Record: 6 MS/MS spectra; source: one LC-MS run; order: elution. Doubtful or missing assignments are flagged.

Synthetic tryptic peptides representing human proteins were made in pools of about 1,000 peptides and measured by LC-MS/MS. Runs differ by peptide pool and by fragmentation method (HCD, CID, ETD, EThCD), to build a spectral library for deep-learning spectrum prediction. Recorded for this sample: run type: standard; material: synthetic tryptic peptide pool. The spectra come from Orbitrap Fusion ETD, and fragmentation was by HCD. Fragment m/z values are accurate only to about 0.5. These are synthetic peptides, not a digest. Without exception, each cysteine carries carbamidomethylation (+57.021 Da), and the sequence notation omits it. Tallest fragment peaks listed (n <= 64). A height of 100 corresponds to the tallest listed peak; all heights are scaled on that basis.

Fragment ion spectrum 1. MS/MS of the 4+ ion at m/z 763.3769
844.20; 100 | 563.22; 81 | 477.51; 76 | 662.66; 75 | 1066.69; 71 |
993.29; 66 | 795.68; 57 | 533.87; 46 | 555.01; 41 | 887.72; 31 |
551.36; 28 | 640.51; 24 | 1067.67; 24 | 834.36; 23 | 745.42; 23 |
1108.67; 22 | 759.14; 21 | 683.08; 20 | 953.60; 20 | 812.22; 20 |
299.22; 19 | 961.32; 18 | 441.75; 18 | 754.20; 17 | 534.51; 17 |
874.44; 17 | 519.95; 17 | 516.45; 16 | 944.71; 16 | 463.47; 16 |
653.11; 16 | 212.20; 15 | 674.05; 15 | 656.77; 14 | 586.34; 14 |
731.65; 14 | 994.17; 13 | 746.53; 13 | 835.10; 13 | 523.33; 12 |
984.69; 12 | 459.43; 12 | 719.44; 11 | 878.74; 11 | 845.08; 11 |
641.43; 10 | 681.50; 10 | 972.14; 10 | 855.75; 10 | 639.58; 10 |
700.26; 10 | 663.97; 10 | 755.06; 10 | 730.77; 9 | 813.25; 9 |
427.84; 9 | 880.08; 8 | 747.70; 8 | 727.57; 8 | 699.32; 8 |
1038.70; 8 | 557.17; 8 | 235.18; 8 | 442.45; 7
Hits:
1. PGSTAHPPHAIPNSPPSTPVPHSM[Oxidation]PPSPSR, probability 99%
Calculated monoisotopic mass: 3049.4828 Da | Cleavages seen: 12 of 29 | Order not fixed by the main ion series: P1-H6, H9-A10, P16-T18, P19-V20, P21-H22, S23-M24, P25-R30
Peaks accounted for: 844.20 is y16 2+, 563.22 is y16 3+, 477.51 is b10 2+, 662.66 is y19 3+, 1066.69 is b11, 993.29 is y19 2+, 795.68 is y15 2+, 533.87 is b11 2+, 555.01 is y10 2+, 887.72 is y17 2+, 551.36 is b6, 640.51 is y6, 1067.67 is b11 iso1, 745.42 is b8, 1108.67 is y10, 759.14 is precursor-H2O 4+, 683.08 is b14 2+, 953.60 is b10, 874.44 is y8, 944.71 is y18 2+, 653.11 is y12 2+, 731.65 is b15 2+, 746.53 is b8 iso1, 641.43 is y6 iso1, 972.14 is b20 2+, 639.58 is b13 2+, 1038.70 is a11, 557.17 is y16-H2O 3+

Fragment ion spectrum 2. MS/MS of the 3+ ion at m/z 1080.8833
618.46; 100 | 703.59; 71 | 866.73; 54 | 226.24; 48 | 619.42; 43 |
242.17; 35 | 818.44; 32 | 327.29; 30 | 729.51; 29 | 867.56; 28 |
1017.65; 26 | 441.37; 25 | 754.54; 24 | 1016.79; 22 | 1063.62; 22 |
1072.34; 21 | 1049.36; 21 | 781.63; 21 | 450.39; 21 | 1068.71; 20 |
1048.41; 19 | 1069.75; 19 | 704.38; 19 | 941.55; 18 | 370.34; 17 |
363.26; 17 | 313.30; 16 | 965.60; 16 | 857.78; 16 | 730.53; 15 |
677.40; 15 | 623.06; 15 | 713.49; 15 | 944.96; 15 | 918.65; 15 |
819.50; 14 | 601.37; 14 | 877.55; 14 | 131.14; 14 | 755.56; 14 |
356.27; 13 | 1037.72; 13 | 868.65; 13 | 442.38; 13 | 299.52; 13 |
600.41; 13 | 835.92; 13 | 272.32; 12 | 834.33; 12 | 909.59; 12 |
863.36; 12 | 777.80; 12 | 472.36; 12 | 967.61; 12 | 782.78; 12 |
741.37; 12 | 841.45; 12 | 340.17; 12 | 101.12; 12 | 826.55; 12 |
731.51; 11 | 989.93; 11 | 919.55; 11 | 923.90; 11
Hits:
1. LQQAPNQPKIYVQPQTPQSQM[Oxidation]SLPASSEK with an M+1 precursor, probability 25%
2. LQQAPN[Deamidated]QPKIYVQPQTPQSQM[Oxidation]SLPASSEK, probability 15%
3. LQQAPNQ[Deamidated]PKIYVQPQTPQSQM[Oxidation]SLPASSEK, probability 15%
4. LQQAPNQPKIYVQ[Deamidated]PQTPQSQM[Oxidation]SLPASSEK, probability 5%
5. anything else, probability 40%
Peaks accounted for under the best match: 618.46 is y6, 703.59 is y13 2+, 866.73 is y16 2+, 619.42 is y6 iso1, 242.17 is b2, 818.44 is y8, 441.37 is b4, 450.39 is y4, 370.34 is b3, 363.26 is y3, 965.60 is y9, 713.49 is y7-H2O, 819.50 is y8 iso1, 601.37 is y6-NH3, 877.55 is b8, 600.41 is y6-H2O

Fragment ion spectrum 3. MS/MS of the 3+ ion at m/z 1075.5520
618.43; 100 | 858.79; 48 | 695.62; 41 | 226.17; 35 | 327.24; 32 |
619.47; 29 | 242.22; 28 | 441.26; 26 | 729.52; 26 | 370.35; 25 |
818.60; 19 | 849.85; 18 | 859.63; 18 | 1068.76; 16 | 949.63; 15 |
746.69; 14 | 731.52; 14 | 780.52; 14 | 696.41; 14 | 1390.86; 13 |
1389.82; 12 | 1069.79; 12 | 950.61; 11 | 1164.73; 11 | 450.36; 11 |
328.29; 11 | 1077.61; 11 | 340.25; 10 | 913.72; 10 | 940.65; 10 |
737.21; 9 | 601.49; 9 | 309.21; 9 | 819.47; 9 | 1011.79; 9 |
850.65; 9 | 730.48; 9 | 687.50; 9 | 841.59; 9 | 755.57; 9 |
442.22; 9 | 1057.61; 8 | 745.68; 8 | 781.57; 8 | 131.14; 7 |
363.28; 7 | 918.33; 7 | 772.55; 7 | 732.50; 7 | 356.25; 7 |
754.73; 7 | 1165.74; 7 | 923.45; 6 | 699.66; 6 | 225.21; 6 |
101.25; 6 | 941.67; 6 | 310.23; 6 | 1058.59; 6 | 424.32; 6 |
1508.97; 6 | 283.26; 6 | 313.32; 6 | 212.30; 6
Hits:
1. LQQAPNQPKIYVQPQTPQSQMSLPASSEK with an M+1 precursor, probability 60%
2. LQQAPNQPKIYVQPQ[Deamidated]TPQSQMSLPASSEK, probability 15%
3. LQQAPNQPKIYVQPQTPQ[Deamidated]SQMSLPASSEK, probability 5%
4. anything else, probability 20%
Peaks accounted for under the best match: 618.43 is y6, 858.79 is y16 2+, 695.62 is y13 2+, 619.47 is y6 iso1, 242.22 is b2, 441.26 is b4, 370.35 is b3, 818.60 is y8, 949.63 is y9, 731.52 is y7, 780.52 is b7, 1390.86 is y13 iso1, 1389.82 is y13, 950.61 is y9 iso1, 1164.73 is y11, 450.36 is y4, 1077.61 is y10, 913.72 is y17-H2O 2+, 737.21 is y14-H2O 2+, 601.49 is y6-NH3, 819.47 is y8 iso1, 442.22 is b4 iso1, 781.57 is b7 iso1, 363.28 is y3, 918.33 is b16 2+, 732.50 is y7 iso1, 1165.74 is y11 iso1, 225.21 is b2-NH3, 424.32 is b4-NH3, 1508.97 is b13

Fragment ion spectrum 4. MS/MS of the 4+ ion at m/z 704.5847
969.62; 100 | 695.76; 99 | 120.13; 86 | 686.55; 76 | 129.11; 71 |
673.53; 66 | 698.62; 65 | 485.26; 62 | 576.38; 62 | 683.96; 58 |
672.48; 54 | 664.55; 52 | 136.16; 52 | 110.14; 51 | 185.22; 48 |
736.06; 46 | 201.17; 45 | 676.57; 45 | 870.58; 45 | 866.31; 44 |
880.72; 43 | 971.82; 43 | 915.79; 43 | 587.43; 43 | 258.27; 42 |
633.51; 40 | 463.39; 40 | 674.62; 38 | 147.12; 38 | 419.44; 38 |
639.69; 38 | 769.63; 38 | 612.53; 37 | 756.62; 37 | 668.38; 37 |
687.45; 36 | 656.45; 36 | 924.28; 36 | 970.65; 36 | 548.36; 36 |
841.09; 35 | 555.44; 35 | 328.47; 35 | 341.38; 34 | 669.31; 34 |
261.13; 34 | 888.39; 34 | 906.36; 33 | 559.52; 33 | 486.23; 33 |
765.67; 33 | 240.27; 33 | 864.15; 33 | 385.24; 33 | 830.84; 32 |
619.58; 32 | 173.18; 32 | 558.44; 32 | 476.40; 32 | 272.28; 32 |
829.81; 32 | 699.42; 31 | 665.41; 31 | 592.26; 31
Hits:
1. PGGSYGHLSIGTMSPSLGFPAQM[Oxidation]NHQK, probability 85%
2. anything else, probability 15%
Calculated monoisotopic mass: 2814.3218 Da | Cleavages seen: 5 of 26 | Order not fixed by the main ion series: P1-H7, S9-S14, P15-S16, L17-Q26
Peaks accounted for: 969.62 is y8 or b10, 120.13 is immonium F, 673.53 is y5 or b14 2+, 136.16 is immonium Y, 110.14 is immonium H, 736.06 is y13 2+, 147.12 is y1, 769.63 is b8, 656.45 is b7, 924.28 is y17 2+ or b19 2+, 765.67 is b16 2+

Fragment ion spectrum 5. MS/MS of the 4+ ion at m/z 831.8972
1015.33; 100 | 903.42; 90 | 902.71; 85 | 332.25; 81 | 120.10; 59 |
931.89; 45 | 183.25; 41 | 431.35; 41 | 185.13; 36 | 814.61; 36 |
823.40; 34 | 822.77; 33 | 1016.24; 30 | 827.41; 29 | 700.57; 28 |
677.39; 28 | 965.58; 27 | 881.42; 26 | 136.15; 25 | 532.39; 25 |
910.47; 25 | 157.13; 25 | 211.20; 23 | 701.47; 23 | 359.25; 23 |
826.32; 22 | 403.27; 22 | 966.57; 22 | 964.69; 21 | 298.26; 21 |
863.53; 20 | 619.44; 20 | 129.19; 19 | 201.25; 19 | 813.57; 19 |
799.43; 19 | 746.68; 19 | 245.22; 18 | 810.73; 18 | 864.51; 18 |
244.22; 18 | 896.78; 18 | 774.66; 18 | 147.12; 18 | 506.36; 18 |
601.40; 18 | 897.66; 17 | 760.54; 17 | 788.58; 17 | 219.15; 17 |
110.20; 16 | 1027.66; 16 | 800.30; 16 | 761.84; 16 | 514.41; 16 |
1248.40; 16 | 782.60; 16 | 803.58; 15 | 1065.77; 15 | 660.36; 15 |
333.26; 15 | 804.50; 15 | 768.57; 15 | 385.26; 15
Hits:
1. SPFVTSPISMTM[Oxidation]PPHGSLQGYQTYGHFPSR with an M+1 precursor, probability 55%
2. SPFVTSPISM[Oxidation]TMPPHGSLQGYQTYGHFPSR with an M+1 precursor, probability 40%
Localization is not certain.
Peaks accounted for under the best match: 1015.33 is y18 2+, 902.71 is y24 3+, 332.25 is b3, 120.10 is immonium F, 931.89 is y25 3+, 431.35 is b4, 185.13 is b2, 827.41 is precursor-H2O 4+, 700.57 is y6, 677.39 is y18 3+, 136.15 is immonium Y, 532.39 is b5, 157.13 is a2 or y1-H2O, 359.25 is y3, 964.69 is y8, 863.53 is y7, 619.44 is b6, 245.22 is y2-NH3, 244.22 is y2-H2O, 506.36 is y4, 601.40 is b6-H2O, 110.20 is immonium H, 514.41 is b5-H2O, 1248.40 is y22 2+, 803.58 is y21 3+

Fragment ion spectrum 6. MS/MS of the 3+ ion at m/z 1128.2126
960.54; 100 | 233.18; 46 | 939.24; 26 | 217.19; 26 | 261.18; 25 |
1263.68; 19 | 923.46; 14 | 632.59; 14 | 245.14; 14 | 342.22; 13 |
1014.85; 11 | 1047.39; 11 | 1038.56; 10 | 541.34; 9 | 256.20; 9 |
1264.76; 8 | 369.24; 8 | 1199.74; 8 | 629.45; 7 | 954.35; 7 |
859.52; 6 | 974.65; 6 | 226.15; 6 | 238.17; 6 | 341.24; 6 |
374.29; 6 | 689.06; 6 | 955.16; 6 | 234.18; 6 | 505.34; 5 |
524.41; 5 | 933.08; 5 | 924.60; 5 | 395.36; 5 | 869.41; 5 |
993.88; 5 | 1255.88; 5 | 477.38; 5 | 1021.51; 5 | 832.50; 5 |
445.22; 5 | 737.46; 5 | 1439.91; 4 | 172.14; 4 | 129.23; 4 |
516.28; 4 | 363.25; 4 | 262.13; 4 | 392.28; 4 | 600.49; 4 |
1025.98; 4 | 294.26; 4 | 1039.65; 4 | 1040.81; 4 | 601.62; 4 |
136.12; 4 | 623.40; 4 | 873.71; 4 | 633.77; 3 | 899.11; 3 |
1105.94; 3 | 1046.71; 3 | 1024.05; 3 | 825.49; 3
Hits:
1. MLPYPSALGDQYWEEILLPKN[Deamidated]GENVETM[Oxidation]K, probability 95%
Calculated monoisotopic mass: 3381.6149 Da | Cleavages seen: 14 of 28 | Order not fixed by the main ion series: M1-L2, P5-L8, G9-Y12, W13-L17, P19-K20, G22-E23, M28-K29
Peaks accounted for: 960.54 is y25 3+, 217.19 is a2, 1263.68 is y11, 923.46 is y8, 632.59 is y11 2+, 245.14 is b2, 342.22 is b3, 1014.85 is y26 3+, 1038.56 is y9, 1264.76 is y11 iso1, 369.24 is y6 2+, 689.06 is y12 2+, 505.34 is b4, 524.41 is y4, 924.60 is y8 iso1, 395.36 is y3, 1255.88 is y21 2+, 1021.51 is y9-NH3, 737.46 is y6, 1439.91 is y25 2+, 129.23 is y1-H2O, 294.26 is y2, 1039.65 is y9 iso1, 136.12 is immonium Y, 623.40 is y5, 1024.05 is y17 2+